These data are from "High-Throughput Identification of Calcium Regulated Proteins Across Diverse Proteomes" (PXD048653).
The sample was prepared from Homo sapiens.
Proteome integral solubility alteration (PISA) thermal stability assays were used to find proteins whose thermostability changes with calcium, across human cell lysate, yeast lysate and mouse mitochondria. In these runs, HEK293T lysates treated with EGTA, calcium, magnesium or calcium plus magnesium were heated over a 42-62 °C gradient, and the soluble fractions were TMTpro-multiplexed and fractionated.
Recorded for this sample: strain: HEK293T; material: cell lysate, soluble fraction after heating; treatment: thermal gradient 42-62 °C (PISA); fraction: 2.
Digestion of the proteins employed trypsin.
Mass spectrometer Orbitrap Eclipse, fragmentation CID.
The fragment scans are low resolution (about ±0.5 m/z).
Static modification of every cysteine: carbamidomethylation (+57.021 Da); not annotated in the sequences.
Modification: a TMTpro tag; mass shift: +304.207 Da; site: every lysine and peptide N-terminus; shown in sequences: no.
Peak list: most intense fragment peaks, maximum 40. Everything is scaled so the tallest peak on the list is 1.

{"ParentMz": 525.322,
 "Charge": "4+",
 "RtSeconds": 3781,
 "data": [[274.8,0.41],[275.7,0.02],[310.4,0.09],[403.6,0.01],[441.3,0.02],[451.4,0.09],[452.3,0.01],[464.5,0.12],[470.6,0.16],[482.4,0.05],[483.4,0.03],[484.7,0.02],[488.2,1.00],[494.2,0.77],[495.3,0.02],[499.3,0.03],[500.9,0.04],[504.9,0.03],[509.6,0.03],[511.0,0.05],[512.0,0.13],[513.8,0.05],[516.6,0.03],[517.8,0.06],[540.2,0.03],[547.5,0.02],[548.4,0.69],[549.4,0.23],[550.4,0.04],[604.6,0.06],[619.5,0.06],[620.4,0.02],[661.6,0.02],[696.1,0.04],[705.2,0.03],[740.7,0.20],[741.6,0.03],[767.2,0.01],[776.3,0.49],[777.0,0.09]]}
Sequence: LDKLENSAAPK (firm)
PTMs: only the fixed ones | Chemical formula: C75[13C]21H163N17[15N]6O27 | Neutral mass: 2097.259 Da
Annotated peaks: {"451.4": "y1", "548.4": "y2", "274.8": "y2++", "619.5": "y3", "310.4": "y3++", "511.0": "y7++", "604.6": "b5++", "661.6": "b6++", "705.2": "b7++", "740.7": "b8++", "776.3": "b9++", "452.3": "y1 13C", "549.4": "y2 13C", "620.4": "y3 13C"}